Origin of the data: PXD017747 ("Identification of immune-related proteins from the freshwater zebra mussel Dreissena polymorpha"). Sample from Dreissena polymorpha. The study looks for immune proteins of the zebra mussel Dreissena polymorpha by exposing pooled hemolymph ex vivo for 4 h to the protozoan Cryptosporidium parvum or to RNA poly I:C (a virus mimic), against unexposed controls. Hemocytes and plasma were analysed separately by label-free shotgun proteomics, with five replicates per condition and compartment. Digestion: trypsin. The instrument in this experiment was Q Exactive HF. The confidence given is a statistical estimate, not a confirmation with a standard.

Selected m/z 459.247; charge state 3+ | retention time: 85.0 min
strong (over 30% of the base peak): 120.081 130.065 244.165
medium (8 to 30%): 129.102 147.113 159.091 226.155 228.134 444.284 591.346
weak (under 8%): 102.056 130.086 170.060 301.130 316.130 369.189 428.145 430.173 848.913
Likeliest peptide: INWEELFSLPK
ID confidence: very strong
Mods: none; Molecular formula: C66H98N14O18; Theoretical neutral mass: 1374.7184 Da; Bonds covered: 5 of 10; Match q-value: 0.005; Protein: phosphoenolpyruvate carboxykinase (GTP) (DPMN_174514, A0A9D4E6I1); Observed mass: 1374.719 Da; Residues whose order the peaks leave open: I1-N2, W3-L6, S8-L9
Peak labels:
244.17	y(2)
120.08	imm F
129.10	y(1)-H2O
147.11	y(1)
159.09	imm W
444.28	y(4)
591.35	y(5)
226.16	y(2)-H2O
228.13	b(2)
316.13	internal WE
301.13	internal NW
102.06	imm E
430.17	internal NWE
130.09	y(1)-NH3